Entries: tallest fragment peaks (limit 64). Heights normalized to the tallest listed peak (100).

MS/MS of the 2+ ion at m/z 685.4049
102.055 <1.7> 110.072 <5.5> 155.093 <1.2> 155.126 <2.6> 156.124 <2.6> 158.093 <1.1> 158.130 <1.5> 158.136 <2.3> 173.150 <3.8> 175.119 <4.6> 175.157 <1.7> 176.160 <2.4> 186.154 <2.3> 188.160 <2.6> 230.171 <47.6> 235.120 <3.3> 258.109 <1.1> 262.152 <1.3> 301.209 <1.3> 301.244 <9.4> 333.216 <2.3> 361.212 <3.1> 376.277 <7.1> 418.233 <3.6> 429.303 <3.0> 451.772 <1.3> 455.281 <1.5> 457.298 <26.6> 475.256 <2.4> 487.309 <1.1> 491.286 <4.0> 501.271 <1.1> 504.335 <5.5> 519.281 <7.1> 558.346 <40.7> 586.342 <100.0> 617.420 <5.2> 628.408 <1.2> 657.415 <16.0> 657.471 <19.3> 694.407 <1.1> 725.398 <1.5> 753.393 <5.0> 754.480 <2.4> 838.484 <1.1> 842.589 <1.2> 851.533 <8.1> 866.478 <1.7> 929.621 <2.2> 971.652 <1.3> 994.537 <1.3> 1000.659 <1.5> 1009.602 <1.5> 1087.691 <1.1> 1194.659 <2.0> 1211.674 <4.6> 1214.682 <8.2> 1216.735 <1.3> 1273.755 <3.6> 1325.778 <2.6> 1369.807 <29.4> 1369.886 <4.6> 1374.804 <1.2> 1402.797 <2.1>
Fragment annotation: y1+ +K[TMT6plex] = 376.277; y2+ +Q = 504.335; y3+ +L = 617.420; y4+ +H = 754.480; y5+ +P = 851.533; y7+ +GT = 1009.602; b1+ +[TMT6plex]-M = 361.212; b2+ +G = 418.233; b3+ +T = 519.281; b5+ +PH = 753.393; b6+ +L = 866.478; b7+ +Q = 994.537; y2-NH3+ = 487.309; b3-H2O+ = 501.271; a1+ = 333.216; a3+ = 491.286; a5+ = 725.398; a6+ = 838.484; prec+ = 1369.807; imm(H) = 110.072; intact tag = 230.171
Possible peptides:
1) [TMT6plex]-MGTPHLQK[TMT6plex] (confidence 90%)
Mods: a TMT 6/10/11-plex tag on the N-terminus and a TMT 6/10/11-plex tag on K8; Formula: C55[13C]8H106N14[15N]2O15S; Precursor error: -0.1 ppm; Residues the ladder does not order: none

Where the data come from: organism=Homo sapiens. Recorded for this sample: strain: iPSC line with NKX2-1 GFP and SFTPC tdTomato reporters; material: iPSC-derived alveolar epithelial type 2 cells; genotype: doxycycline-inducible KRAS G12D in AAVS1; extract: whole proteome; tmt mix: doxycycline vs vehicle. enzyme=trypsin. Mass spectrometer: Q Exactive HF-X. Peaks come from MaxQuant's processed lists, in which most multiply charged fragments are given as 1+.